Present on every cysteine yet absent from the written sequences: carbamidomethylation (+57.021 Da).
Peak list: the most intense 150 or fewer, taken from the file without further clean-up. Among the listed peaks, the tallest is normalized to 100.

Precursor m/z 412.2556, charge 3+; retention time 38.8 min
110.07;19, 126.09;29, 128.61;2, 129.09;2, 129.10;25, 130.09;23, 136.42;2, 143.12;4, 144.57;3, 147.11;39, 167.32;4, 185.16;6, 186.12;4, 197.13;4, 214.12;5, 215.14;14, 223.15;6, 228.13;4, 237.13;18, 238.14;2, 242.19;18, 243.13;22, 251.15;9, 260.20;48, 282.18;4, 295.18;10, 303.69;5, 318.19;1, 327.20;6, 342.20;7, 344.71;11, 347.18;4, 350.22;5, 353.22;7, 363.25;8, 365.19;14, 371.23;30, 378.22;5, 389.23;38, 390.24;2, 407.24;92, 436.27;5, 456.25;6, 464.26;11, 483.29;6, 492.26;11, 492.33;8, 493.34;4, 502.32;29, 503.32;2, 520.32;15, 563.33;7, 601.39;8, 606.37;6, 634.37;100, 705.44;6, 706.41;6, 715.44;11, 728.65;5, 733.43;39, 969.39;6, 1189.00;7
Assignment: K[Acetyl]VHINVIEIK [90%]
Modifications: acetylation on K1; Chemical formula: C57H99N15O15; Mass error: +0.4 ppm; Share of listed intensity explained: 85%; Observed mass: 1233.745 Da
Peak annotations: 634.37 b5, 407.24 b3, 260.20 y2, 733.43 b6, 147.11 y1, 389.23 y3, 371.23 y3-H2O, 126.09 imm K(ac)-NH3, 502.32 y4, 129.10 y1-H2O, 130.09 y1-NH3, 243.13 internal IE, 110.07 imm H, 237.13 internal VH, 242.19 a2, 520.32 b4, 215.14 internal IE-CO, 365.19 internal HIN, 715.44 y6, 464.26 internal VHIN, 251.15 internal HI, 492.33 a4, 601.39 y5, 342.20 internal VIE, 606.37 a5, 705.44 a6, 483.29 y8++, 223.15 internal HI-CO, 327.20 internal INV, 214.12 internal NV, 350.22 internal VHI, 186.12 internal NV-CO, 143.12 a1, 493.34 a4 isotope, 228.13 internal IN, 390.24 y3 isotope, 238.14 internal VH isotope, 503.32 y4 isotope

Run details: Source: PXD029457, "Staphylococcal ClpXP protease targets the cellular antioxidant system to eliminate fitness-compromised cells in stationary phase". The sample material stems from Staphylococcus aureus. enzyme=trypsin. Instrument used: Orbitrap Fusion Lumos.